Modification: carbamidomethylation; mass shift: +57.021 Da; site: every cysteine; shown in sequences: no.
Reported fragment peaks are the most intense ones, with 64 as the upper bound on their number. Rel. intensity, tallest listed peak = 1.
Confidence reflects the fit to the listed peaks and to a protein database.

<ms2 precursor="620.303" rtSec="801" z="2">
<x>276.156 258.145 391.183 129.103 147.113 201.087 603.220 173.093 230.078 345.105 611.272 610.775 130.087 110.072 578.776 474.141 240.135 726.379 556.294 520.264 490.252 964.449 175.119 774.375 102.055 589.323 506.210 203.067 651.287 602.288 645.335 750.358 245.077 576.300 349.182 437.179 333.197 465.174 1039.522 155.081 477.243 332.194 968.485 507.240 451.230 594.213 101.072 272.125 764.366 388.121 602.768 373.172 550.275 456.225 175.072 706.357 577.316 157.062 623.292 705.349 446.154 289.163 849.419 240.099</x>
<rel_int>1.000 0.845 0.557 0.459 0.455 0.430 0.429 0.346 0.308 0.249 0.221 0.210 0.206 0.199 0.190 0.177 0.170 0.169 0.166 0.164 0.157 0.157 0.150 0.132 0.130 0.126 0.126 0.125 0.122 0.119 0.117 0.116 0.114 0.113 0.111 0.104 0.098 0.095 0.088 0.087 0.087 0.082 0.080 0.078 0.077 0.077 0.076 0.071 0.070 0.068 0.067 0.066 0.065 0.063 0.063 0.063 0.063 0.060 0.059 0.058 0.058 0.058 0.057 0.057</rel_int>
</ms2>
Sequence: AEANQHVVDEK
Reliability: near certain, 99%
Modifications: none
Monoisotopic mass: 1238.5891 Da
Bond coverage: 8 of 10
Protein match: Regulator of G-protein signaling 19 (RGS19, P49795)
Residues: 128-138
Residues the ladder does not order: A1-E2, N4-Q5
Fragment ions:
immonium Q 101.072
immonium E 102.055
immonium H 110.072
y1-18 129.103
y1-17 130.087
y1 147.113
a2 173.093
b2 201.087
internal DE 245.077
y2-18 258.145
b3 272.125
y2 276.156
y3-18 373.172
y3 391.183
internal HVVD 451.230
y4 490.252
y9(2+) 520.264
y5 589.323
a6 623.292
b6 651.287
y6 726.379
b7 750.358
b8 849.419
b9 964.449
y8 968.485
y9 1039.522

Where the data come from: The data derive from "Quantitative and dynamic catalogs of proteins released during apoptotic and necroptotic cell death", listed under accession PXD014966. Biological source: Homo sapiens. The sample: time: 7 h; method: label-free. The sample was digested using trypsin. Acquired with HCD fragmentation.